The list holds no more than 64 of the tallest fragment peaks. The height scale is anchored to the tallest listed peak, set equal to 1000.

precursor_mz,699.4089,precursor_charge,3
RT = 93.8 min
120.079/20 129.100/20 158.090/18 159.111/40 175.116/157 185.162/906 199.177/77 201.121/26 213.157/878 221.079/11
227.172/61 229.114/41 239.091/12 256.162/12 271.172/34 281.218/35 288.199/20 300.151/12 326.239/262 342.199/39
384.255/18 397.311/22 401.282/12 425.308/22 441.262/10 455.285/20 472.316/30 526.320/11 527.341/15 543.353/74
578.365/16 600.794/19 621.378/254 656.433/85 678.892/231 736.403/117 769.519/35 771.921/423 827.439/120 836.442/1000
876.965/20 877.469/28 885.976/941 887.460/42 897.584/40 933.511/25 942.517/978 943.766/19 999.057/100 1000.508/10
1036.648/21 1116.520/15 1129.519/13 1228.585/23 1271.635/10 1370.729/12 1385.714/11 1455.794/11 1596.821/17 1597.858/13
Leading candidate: VLLVEADDSTRQIIAALLR, probability 0.99
Modified residues: none; Cleavages seen: 16 of 18; Order taken from the database: S9-T10, R11-Q12
Marked peaks:
m/z 158.090: y1-NH3
m/z 175.116: y1
m/z 185.162: a2
m/z 199.177: int LL-CO
m/z 201.121: int VE-CO
m/z 213.157: b2
m/z 227.172: int LL
m/z 229.114: int VE
m/z 256.162: int IAA
m/z 271.172: y2-NH3
m/z 288.199: y2
m/z 300.151: int VEA
m/z 326.239: b3
m/z 342.199: int LVE
m/z 384.255: y3-NH3
m/z 397.311: a4
m/z 401.282: y3
m/z 425.308: b4
m/z 472.316: y4
m/z 527.341: y9 2+
m/z 543.353: y5
m/z 621.378: y11 2+
m/z 656.433: y6
m/z 678.892: y12 2+
m/z 736.403: y13 2+
m/z 769.519: y7
m/z 771.921: y14 2+
m/z 827.439: y15-H2O 2+
m/z 836.442: y15 2+
m/z 876.965: y16-H2O 2+
m/z 877.469: y16-NH3 2+
m/z 885.976: y16 2+
m/z 933.511: y17-H2O 2+
m/z 942.517: y17 2+
m/z 999.057: y18 2+
m/z 1036.648: y9-NH3

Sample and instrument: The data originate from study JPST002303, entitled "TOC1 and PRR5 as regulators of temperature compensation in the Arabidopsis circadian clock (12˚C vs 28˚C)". The sample was prepared from Arabidopsis thaliana. Digest: trypsin. Instrument: Orbitrap Exploris 480, HCD.